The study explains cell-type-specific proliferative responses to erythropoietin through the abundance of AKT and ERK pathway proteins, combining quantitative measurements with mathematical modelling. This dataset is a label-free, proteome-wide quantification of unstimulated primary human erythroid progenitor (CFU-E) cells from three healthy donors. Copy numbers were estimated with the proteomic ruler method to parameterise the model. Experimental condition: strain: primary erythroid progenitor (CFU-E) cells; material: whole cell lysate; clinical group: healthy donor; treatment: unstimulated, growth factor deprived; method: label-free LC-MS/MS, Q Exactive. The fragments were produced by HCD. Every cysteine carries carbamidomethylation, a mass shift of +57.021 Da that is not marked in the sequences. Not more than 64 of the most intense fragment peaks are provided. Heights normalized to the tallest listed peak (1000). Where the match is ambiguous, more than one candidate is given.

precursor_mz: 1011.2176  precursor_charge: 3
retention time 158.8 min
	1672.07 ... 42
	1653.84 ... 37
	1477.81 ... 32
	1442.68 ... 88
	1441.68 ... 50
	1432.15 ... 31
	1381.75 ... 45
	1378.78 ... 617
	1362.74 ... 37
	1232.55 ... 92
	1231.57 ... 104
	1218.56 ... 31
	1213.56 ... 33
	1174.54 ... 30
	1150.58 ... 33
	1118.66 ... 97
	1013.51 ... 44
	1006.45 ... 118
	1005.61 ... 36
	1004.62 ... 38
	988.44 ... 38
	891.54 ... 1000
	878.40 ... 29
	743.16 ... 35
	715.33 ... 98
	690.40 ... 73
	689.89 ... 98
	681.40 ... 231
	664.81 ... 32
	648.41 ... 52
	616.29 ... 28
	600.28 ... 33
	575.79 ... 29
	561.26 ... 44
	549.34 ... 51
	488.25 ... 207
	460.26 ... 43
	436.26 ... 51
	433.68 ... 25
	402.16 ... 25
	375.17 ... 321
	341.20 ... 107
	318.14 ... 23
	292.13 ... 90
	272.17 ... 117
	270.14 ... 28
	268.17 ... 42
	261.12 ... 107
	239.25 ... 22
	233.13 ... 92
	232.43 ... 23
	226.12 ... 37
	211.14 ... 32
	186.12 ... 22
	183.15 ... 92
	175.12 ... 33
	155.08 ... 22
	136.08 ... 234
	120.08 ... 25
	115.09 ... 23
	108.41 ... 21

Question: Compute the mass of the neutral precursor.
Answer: 3030.631 Da, calculated as (m/z − 1.00728) × 3.

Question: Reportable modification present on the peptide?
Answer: No reportable modification.

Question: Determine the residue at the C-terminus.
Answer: Arginine, written R.

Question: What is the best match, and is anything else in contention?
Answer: GAYPATGPYGAPAGPLIVPYNLPLPGGVVPR
Chance of being right: 99%

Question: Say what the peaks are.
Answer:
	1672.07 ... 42 ?
	1653.84 ... 37 b18
	1477.81 ... 32 ?
	1442.68 ... 88 ?
	1441.68 ... 50 ?
	1432.15 ... 31 ?
	1381.75 ... 45 ?
	1378.78 ... 617 y13
	1362.74 ... 37 ?
	1232.55 ... 92 ?
	1231.57 ... 104 b14
	1218.56 ... 31 ?
	1213.56 ... 33 b14-18
	1174.54 ... 30 b13
	1150.58 ... 33 ?
	1118.66 ... 97 y11
	1013.51 ... 44 ?
	1006.45 ... 118 b11
	1005.61 ... 36 ?
	1004.62 ... 38 y10
	988.44 ... 38 b11-18
	891.54 ... 1000 y9
	878.40 ... 29 b9
	743.16 ... 35 ?
	715.33 ... 98 b8
	690.40 ... 73 ?
	689.89 ... 98 y13^2+
	681.40 ... 231 y7
	664.81 ... 32 ?
	648.41 ... 52 ?
	616.29 ... 28 ?
	600.28 ... 33 b7-18
	575.79 ... 29 ?
	561.26 ... 44 b6
	549.34 ... 51 internal-PAGPLI
	488.25 ... 207 internal-PYNL
	460.26 ... 43 ?
	436.26 ... 51 internal-PAGPL
	433.68 ... 25 ?
	402.16 ... 25 ?
	375.17 ... 321 internal-PYN
	341.20 ... 107 y7^2+
	318.14 ... 23 internal-GPY
	292.13 ... 90 b3
	272.17 ... 117 y2
	270.14 ... 28 internal-PAT
	268.17 ... 42 internal-GPL
	261.12 ... 107 internal-YP
	239.25 ... 22 ?
	233.13 ... 92 internal-YP-28
	232.43 ... 23 ?
	226.12 ... 37 internal-GAP
	211.14 ... 32 internal-PL
	186.12 ... 22 y3^2+
	183.15 ... 92 internal-PL-28
	175.12 ... 33 y1
	155.08 ... 22 internal-GP
	136.08 ... 234 immonium Y
	120.08 ... 25 ?
	115.09 ... 23 ?
	108.41 ... 21 ?